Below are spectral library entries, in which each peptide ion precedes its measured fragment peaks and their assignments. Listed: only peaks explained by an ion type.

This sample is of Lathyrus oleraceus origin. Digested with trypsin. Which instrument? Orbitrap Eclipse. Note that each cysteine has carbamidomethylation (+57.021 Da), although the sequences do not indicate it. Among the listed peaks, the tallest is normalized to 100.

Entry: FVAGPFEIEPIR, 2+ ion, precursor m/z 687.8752
120.081	46 imm(F)
127.086	3 internal GP-CO
155.081	3 internal GP
175.119	7 y_1
217.133	8 internal PF-CO
219.149	81 a_2
226.119	2 internal AGP
228.134	2 internal VAG
245.128	5 internal PF
247.144	28 b_2
302.149	4 internal GPF
318.181	6 b_3
347.208	2 a_4
368.229	3 y_3-NH3
373.187	2 internal AGPF
374.171	5 internal PFE
375.201	2 b_4
385.256	22 y_3
431.192	3 internal GPFE
452.247	1 y_7 2+
491.775	2 y_8-H2O 2+
500.777	33 y_8 2+
514.298	18 y_4
529.288	5 y_9 2+
564.809	2 y_10 2+
616.298	2 internal PFEIE
627.382	34 y_5
738.409	3 y_6-H2O
756.424	34 y_6
903.493	22 y_7
1000.543	50 y_8
1039.553	1 y_9-H2O
1040.536	2 y_9-NH3
1057.565	56 y_9
1111.573	2 y_10-NH3
1128.601	100 y_10
Match confidence: firm

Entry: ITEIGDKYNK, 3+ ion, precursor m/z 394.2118
86.096	80 imm(L/I)
102.055	5 imm(E)
129.102	60 y_1-H2O
130.086	14 y_1-NH3
136.076	8 imm(Y)
147.113	16 y_1
187.144	16 a_2
197.129	24 b_2-H2O
203.103	100 internal TE-CO
213.087	10 internal TE-H2O
215.139	33 b_2
231.098	77 internal TE
244.130	13 y_2-NH3
261.156	21 y_2
301.152	9 internal GDK
362.686	10 y_6 2+
407.194	8 y_3-NH3
414.236	10 internal IGDK
419.229	20 y_7 2+
424.220	30 y_3
464.215	24 internal GDKY
474.744	15 y_8-H2O 2+
552.315	24 y_4
667.343	10 y_5
706.351	11 y_6-H2O
707.337	16 y_6-NH3
724.364	89 y_6
819.434	6 y_7-H2O
820.415	8 y_7-NH3
837.448	57 y_7
Match confidence: firm

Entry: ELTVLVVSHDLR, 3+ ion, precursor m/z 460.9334
102.055	5 a_1
173.128	54 internal TV-CO
175.119	16 y_1
183.113	6 internal TV-H2O
185.165	44 internal VL-CO
201.123	24 internal TV
213.160	26 internal VL
215.139	48 a_2
225.124	9 b_2-H2O
243.134	6 b_2
270.648	14 y_4 2+
288.203	58 y_2
312.228	5 internal VLV
314.165	19 y_5 2+
314.208	12 internal LTV
326.171	17 b_3-H2O
340.125	5 internal SHD
354.692	4 y_6-H2O 2+
363.699	33 y_6 2+
403.230	10 y_3
413.232	26 y_7 2+
425.240	6 b_4-H2O
439.194	5 internal VSHD
469.775	40 y_8 2+
519.308	7 y_9 2+
540.289	17 y_4
569.836	4 y_10 2+
627.321	80 y_5
708.377	3 y_6-H2O
709.359	3 y_6-NH3
726.389	100 y_6
825.457	43 y_7
938.540	27 y_8
Match confidence: firm

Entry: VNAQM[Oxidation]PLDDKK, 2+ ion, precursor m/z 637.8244
129.102	16 y_1-H2O
130.086	6 y_1-NH3
147.113	11 y_1
158.092	4 internal NA-CO
186.087	4 internal NA
186.124	5 a_2
197.092	13 b_2-NH3
200.103	10 internal AQ
214.118	41 b_2
257.198	3 y_2-H2O
275.208	29 y_2
285.156	24 b_3
314.146	9 internal NAQ
326.172	5 internal PLD
347.138	8 internal AQM[Oxidation]
390.235	12 y_3
396.188	7 b_4-NH3
413.214	9 b_4
441.200	13 internal PLDD
461.182	8 internal NAQM[Oxidation]
486.746	6 y_8-H2O 2+
495.752	5 y_8 2+
499.270	6 y_9-CH4SO 2+
505.263	13 y_4
531.271	23 y_9 2+
543.225	8 b_5-NH3
556.293	7 y_10-CH4SO 2+
560.251	9 b_5
569.295	15 internal PLDDK
579.778	6 y_10-NH3 2+
588.292	20 y_10 2+
605.827	26 prec-CH4SO 2+
618.350	4 y_5
628.819	7 prec-H2O 2+
629.313	8 prec-NH3 2+
697.388	8 y_6-H2O
715.400	100 y_6
798.437	22 y_7-CH4SO
844.421	5 y_7-H2O
862.435	36 y_7
926.495	6 y_8-CH4SO
972.485	4 y_8-H2O
973.469	9 y_8-NH3
990.489	10 y_8
997.532	19 y_9-CH4SO
1061.532	19 y_9
Match confidence: firm

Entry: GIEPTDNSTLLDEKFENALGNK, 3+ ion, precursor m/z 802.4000
129.102	14 y_1-H2O
143.118	100 a_2
147.113	3 y_1
171.113	28 b_2
181.097	4 internal PT-H2O
199.108	5 internal PT
217.081	3 internal TD
261.156	5 y_2
300.156	6 b_3
314.134	5 internal PTD
318.177	21 y_3
428.178	7 internal PTDN
431.262	11 y_4
502.297	6 y_5
510.779	5 y_9 2+
515.208	4 internal PTDNS
566.293	5 y_10-H2O 2+
575.298	10 y_10 2+
616.342	11 y_6
632.813	8 y_11 2+
689.354	11 y_12 2+
702.683	46 y_19 3+
728.353	3 y_7-NH3
745.382	12 y_7
796.417	11 y_14 2+
796.730	3 prec-NH3 3+
839.936	16 y_15 2+
888.446	6 y_16-NH3 2+
892.450	26 y_8
896.956	18 y_16 2+
945.958	6 y_17-NH3 2+
954.468	22 y_17 2+
987.973	3 b_18 2+
995.990	3 y_18-H2O 2+
996.482	8 y_18-NH3 2+
1004.993	30 y_18 2+
1020.542	9 y_9
1044.513	9 b_19 2+
1045.011	18 y_19-NH3 2+
1053.519	88 y_19 2+
1109.032	10 y_20-H2O 2+
1118.039	6 y_20 2+
1118.538	12 y_20 2+ iso1
1149.586	15 y_10
1247.595	4 y_11-NH3
1264.613	22 y_11
1377.692	15 y_12
Match confidence: firm